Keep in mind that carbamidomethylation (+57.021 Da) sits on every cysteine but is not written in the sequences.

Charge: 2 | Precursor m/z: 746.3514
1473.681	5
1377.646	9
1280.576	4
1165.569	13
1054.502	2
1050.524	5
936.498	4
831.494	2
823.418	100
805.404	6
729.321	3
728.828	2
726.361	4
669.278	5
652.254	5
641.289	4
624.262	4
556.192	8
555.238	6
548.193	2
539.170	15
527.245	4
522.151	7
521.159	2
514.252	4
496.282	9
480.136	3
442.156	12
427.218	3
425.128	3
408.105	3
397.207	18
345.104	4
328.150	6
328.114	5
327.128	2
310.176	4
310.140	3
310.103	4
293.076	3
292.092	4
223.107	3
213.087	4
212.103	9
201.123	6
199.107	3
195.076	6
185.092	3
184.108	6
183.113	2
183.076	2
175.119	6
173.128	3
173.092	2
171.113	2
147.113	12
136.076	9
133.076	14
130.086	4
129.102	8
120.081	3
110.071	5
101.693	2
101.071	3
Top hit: NPDDNIPTEVSYK, probability 0.99
Precursor mass error: -0.4 ppm | Explained intensity: 76% | Precursor neutral mass: 1490.688 Da | Order not fixed by the main ion series: T8-E9
Peak identities: 147.11 (y1); 310.18 (y2); 397.21 (y3); 496.28 (y4); 726.36 (y6); 823.42 (y7); 936.50 (y8); 1165.57 (y10); 1280.58 (y11); 1377.65 (y12); 212.10 (b2); 327.13 (b3); 442.16 (b4); 556.19 (b5); 669.28 (b6); 129.10 (y1-H2O); 130.09 (y1-NH3); 805.40 (y7-H2O); 195.08 (b2-NH3); 310.10 (b3-NH3); 425.13 (b4-NH3); 539.17 (b5-NH3); 652.25 (b6-NH3); 184.11 (a2); 641.29 (a6); 171.11 (internal-PT-CO); 185.09 (internal-PD-CO); 199.11 (internal-PT); 213.09 (internal-PD); 310.14 (internal-PTE-H2O); 328.11 (internal-PDD); 328.15 (internal-PTE); 345.10 (internal-DDN); 427.22 (internal-PTEV); 514.25 (internal-PTEVS); 555.24 (internal-PDDNI); 136.08 (Imm-Y)

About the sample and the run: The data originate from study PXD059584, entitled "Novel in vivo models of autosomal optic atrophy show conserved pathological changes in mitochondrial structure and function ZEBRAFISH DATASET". Organism: Danio rerio. Experimental condition: material: larval heads. Proteins were cut into peptides with trypsin. MS used: Q Exactive. Fragments with a clear isotope pattern were recalculated as singly charged ions.